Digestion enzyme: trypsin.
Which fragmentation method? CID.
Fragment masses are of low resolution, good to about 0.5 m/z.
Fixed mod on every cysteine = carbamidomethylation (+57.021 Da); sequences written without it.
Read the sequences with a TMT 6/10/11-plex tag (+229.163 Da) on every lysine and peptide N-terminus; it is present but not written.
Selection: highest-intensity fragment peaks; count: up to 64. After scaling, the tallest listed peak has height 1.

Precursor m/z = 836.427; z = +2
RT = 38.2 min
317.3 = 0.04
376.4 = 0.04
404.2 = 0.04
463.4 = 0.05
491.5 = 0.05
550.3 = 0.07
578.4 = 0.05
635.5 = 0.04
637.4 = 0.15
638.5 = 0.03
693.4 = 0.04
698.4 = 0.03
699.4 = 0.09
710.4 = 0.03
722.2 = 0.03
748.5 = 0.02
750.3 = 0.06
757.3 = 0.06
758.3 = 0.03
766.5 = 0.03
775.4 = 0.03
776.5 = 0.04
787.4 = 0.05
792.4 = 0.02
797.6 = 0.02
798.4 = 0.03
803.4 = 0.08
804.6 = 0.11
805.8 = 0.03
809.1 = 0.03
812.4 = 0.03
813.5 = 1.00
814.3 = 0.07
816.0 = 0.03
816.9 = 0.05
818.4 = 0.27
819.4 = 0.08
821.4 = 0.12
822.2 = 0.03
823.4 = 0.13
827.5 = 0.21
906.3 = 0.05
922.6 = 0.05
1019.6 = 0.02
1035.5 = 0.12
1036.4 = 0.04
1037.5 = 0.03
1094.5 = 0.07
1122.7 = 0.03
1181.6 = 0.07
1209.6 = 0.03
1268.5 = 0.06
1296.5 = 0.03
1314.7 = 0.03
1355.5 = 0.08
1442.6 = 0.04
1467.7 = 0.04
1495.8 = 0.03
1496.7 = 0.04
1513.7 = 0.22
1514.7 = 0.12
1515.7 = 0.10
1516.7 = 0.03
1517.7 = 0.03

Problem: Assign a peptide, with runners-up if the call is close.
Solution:
  SSSSGS(+27.99)VGESSSK, probability 0.90

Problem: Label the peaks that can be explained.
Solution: {"317.3": "b1+", "404.2": "b2+", "578.4": "b4+", "637.4": "y4+", "638.5": "y4+ isotope", "748.5": "y5-H2O+", "750.3": "b6+", "766.5": "y5+", "821.4": "a7+", "823.4": "y6+", "827.5": "prec-H2O++", "906.3": "b8+", "922.6": "y7+", "1019.6": "y8-H2O+", "1035.5": "b9+", "1036.4": "b9+ isotope", "1209.6": "b11+", "1296.5": "b12+", "1355.5": "y12+"}

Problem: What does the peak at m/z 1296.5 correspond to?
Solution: What appears at m/z 1296.5 is b12+, namely the first 12 residues (SSSSGSVGESSS), charge 1+.

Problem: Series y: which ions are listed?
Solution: y4, y5, y6, y7 and y12.

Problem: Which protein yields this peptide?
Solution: Keratin, type I cytoskeletal 10 (KRT10, P13645), residues 568 to 580.